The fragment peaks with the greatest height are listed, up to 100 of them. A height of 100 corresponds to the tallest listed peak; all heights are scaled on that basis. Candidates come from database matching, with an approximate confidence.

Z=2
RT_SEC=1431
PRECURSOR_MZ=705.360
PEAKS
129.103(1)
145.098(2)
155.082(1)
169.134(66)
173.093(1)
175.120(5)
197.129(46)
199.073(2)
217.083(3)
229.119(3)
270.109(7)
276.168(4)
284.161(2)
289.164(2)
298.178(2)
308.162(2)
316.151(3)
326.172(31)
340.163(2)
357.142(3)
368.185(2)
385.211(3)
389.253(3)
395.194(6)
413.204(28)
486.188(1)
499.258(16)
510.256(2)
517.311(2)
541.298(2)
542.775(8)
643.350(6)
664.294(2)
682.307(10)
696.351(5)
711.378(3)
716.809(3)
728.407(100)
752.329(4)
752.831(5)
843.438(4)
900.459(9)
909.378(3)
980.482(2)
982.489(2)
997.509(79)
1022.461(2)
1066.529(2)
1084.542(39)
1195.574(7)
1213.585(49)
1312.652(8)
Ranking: {"PVESPGDPNQLTR": "90%"}
Backbone bonds with an ion: 11 of 12
Fragment ions: 155.082 int(PG) | 169.134 a2 | 175.120 y1 | 197.129 b2 | 199.073 int(ES-H2O) | 217.083 int(ES) | 229.119 int(VE) | 270.109 int(PGD) | 276.168 y2 | 298.178 a3 | 308.162 b3-H2O | 316.151 int(VES) | 326.172 b3 | 340.163 int(PNQ) | 357.142 int(SPGD) | 385.211 a4 | 389.253 y3 | 395.194 b4-H2O | 413.204 b4 | 499.258 y9²⁺ | 510.256 b5 | 517.311 y4 | 542.775 y10²⁺ | 664.294 b7-H2O | 682.307 b7 | 696.351 p-H2O²⁺ | 711.378 y6-NH3 | 728.407 y6 | 843.438 y7 | 900.459 y8 | 980.482 y9-NH3 | 997.509 y9 | 1066.529 y10-H2O | 1084.542 y10 | 1195.574 y11-H2O | 1213.585 y11 | 1312.652 y12

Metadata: Source organism: Homo sapiens. Proteolysis was carried out with trypsin. Fragmentation = HCD.